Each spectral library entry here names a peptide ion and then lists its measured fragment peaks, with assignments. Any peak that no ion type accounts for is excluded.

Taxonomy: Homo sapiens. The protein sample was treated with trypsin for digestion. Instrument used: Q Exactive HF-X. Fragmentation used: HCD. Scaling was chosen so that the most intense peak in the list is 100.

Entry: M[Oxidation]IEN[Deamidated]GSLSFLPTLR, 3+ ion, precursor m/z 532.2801
120.081 / 55 <Imm-F>
175.120 / 11 <y1>
207.114 / 11 <int SF-CO>
215.140 / 6 <int TL>
233.133 / 9 <a2>
235.108 / 7 <int SF>
243.656 / 23 <y4 2+>
261.127 / 8 <b2>
288.204 / 3 <y2>
389.249 / 6 <y3>
390.169 / 7 <b3>
468.293 / 5 <y4-H2O>
469.280 / 8 <y4-NH3>
486.305 / 100 <y4>
505.203 / 3 <b4>
599.389 / 19 <y5>
631.237 / 7 <b6-H2O>
649.248 / 7 <b6>
746.457 / 10 <y6>
831.347 / 5 <b8-H2O>
833.493 / 9 <y7>
Probability: 0.98